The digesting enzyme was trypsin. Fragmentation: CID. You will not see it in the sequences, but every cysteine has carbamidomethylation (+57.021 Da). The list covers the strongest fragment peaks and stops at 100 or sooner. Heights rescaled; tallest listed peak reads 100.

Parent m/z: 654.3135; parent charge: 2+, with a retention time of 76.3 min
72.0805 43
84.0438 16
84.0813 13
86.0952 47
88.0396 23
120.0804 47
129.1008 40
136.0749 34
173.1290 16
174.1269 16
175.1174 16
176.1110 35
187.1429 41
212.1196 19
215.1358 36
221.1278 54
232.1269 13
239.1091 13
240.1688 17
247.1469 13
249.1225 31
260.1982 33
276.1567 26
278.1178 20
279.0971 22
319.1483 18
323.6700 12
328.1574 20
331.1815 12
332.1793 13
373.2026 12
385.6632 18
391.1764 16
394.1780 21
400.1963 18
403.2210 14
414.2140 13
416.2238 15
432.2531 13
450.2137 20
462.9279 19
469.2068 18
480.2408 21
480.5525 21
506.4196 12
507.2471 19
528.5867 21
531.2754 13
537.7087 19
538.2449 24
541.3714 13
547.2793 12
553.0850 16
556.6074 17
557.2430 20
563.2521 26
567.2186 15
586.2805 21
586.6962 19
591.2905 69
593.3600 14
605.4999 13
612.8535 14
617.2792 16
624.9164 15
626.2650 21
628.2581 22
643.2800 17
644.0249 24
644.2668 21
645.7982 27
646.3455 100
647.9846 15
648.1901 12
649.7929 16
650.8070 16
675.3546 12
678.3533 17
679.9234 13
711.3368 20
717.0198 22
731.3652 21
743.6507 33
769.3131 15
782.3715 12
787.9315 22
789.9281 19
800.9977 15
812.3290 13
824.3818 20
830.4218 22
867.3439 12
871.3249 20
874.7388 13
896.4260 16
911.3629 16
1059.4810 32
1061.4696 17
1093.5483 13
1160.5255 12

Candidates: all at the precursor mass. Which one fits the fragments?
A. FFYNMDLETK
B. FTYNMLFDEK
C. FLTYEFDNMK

B

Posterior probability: 0.90
Peaks accounted for: 84.04 = imm E-H2O, 84.08 = imm K-NH3, 86.10 = imm L/I, 88.04 = imm D, 120.08 = imm F, 129.10 = y(1)-H2O, 136.07 = imm Y, 221.13 = a(2), 249.12 = b(2), 276.16 = y(2), 391.18 = y(3), 394.18 = b(3)-H2O, 538.24 = y(4), 645.80 = parent-NH3++, 782.37 = y(6), 896.43 = y(7), 1059.48 = y(8), 1160.53 = y(9)